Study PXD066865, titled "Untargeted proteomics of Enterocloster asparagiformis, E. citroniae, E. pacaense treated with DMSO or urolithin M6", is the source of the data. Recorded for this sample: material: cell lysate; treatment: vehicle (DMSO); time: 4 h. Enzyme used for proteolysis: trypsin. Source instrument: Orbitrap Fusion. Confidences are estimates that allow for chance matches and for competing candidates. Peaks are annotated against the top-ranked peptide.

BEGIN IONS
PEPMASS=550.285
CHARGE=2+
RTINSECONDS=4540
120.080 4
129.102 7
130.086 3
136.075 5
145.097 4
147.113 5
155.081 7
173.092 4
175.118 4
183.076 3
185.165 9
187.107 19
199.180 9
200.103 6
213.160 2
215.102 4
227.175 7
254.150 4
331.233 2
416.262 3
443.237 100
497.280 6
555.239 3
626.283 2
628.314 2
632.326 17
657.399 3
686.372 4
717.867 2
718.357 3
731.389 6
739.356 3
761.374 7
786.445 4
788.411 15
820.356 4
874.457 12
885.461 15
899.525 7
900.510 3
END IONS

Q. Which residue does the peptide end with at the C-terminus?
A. K, lysine.

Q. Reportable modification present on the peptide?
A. The answer is no.

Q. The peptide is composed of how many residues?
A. Its length is 11 residues.

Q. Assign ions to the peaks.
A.
- 129.102: y1-H2O
- 130.086: y1-NH3
- 147.113: y1
- 155.081: PG internal
- 187.107: a2
- 215.102: b2
- 254.150: VPG internal
- 331.233: y3
- 443.237: y9^2+
- 555.239: PGVGED internal
- 632.326: y6
- 731.389: y7
- 788.411: y8
- 885.461: y9

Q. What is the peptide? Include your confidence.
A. DVPGVGEDALK (0.99)

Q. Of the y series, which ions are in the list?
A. y1, y3, y6, y7, y8 and y9.

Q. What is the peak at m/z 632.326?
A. That peak, m/z 632.326, is y6: the last 6 residues (GEDALK), charge 1+.

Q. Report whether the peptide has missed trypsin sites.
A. No, none.

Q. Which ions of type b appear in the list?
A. b2.